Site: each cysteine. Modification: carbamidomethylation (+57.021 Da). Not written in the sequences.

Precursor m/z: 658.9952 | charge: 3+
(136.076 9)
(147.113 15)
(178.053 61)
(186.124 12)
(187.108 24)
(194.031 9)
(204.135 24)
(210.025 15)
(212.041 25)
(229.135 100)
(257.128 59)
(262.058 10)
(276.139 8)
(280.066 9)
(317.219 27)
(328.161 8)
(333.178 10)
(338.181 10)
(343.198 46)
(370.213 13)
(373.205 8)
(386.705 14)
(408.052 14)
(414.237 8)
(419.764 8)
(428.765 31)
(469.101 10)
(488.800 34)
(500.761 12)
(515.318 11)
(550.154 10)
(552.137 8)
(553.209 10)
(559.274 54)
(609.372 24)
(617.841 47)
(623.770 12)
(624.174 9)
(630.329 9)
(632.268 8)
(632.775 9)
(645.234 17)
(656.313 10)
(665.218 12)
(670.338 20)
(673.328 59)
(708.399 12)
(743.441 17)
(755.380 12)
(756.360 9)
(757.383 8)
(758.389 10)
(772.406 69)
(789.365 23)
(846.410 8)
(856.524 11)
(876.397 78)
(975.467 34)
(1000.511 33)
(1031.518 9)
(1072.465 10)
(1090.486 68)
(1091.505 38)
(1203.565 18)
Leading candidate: KM(+15.99)PVSNVIDVSETPEGEK
Confidence in the match: 95%
Modified residues: oxidation on M2; Monoisotopic mass: 1973.9616 Da; Matched intensity: 37%; Backbone bonds with an ion: 11 of 17; From protein: Replication factor C subunit 1 (RFC1, P38630); Protein positions: 51-68; Stretches of unproven order: K1-M2, P3-N6, E12-T13, G16-E17
Fragment annotation:
| m/z | ion |
|---|---|
| 147.113 | y_1 +K |
| 333.178 | y_3 +GE |
| 559.274 | y_5 +PE |
| 789.365 | y_7 +ET |
| 876.397 | y_8 +S |
| 975.467 | y_9 +V |
| 1090.486 | y_10 +D |
| 1203.565 | y_11 +I |
| 276.139 | b_2 +KM(+15.99) |
| 673.328 | b_6 |
| 772.406 | b_7 +V |
| 386.705 | b_7(2+) |
| 1000.511 | b_9 +ID |
| 500.761 | b_9(2+) |
| 757.383 | b_14(2+) |
| 656.313 | b_6-NH3 |
| 755.380 | b_7-NH3 |
| 414.237 | internal SNVI |

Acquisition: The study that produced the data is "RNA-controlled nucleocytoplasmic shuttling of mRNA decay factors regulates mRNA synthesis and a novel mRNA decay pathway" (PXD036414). Sample: Saccharomyces cerevisiae. Recorded for this sample: treatment: anti-FLAG pull-down (bait Xrn1-FLAG); extract: SDS-PAGE in-gel tryptic digest. The peptides come from proteins digested with trypsin. The spectra come from Q Exactive, and fragmentation was by HCD.